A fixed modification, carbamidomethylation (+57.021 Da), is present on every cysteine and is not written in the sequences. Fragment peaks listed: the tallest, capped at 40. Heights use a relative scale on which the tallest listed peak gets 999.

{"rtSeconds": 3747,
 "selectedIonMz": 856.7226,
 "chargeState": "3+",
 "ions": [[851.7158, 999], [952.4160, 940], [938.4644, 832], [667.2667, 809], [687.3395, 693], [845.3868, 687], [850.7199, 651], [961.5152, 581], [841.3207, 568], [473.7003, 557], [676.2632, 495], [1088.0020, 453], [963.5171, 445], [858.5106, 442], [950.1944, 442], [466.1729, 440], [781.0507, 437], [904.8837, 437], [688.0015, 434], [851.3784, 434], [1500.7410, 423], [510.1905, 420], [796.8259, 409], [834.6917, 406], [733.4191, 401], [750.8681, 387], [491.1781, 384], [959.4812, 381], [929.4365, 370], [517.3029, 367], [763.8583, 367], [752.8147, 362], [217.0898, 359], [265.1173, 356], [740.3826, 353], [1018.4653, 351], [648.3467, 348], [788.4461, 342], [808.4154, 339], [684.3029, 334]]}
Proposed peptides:
#1 ETYDWYPNHHTYAELMQTLR (low, 60%)
#2 another sequence or form (low, 40%)
Observed mass: 2567.146 Da
Annotation:
491.1781	b4-H2O
517.3029	y4
648.3467	y5
850.7199	precursor-H2O(3+)
952.4160	b15-NH3(2+)
961.5152	y8
1088.0020	y17(2+)

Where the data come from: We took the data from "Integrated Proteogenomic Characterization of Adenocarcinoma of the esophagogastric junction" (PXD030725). Origin (species): Homo sapiens. Conditions of this sample: material: esophagogastric junction tissue. Protease for the digest: trypsin. Recorded on autoflex.